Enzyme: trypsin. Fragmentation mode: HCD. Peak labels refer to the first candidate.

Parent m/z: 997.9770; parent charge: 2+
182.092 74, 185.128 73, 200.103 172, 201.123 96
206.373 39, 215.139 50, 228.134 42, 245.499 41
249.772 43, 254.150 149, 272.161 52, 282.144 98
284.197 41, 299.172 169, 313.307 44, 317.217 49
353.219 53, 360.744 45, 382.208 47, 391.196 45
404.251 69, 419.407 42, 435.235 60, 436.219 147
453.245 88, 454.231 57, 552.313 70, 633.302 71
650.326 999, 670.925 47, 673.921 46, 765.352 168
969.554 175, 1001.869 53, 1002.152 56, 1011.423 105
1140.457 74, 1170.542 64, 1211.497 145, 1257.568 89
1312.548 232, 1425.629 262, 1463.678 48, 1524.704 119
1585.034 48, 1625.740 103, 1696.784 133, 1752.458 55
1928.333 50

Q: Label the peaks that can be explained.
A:
- y6, 650.326
- y7 +D, 765.352
- y9 +MD, 1011.423
- y10 +E, 1140.457
- y11 +A, 1211.497
- y12 +T, 1312.548
- y13 +L, 1425.629
- y14 +V, 1524.704
- y15 +T, 1625.740
- y16 +A, 1696.784
- b2 +QA, 200.103
- b3 +V, 299.172
- y6-NH3, 633.302
- b2-H2O, 182.092
- b3-NH3, 282.144
- b5-H2O, 453.245
- b5-NH3, 454.231
- b6-H2O, 552.313
- int TV, 201.123
- int LT, 215.139
- int VAT-H2O, 254.150
- int VAT, 272.161

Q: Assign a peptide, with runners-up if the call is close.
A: {"QAVATVLTAEMDDPTGYGR": 0.99}

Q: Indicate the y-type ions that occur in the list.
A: y6, y7, y9, y10, y11, y12, y13, y14, y15 and y16.

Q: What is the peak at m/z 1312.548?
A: The peak at m/z 1312.548 is y12: the last 12 residues (TAEMDDPTGYGR), charge 1+.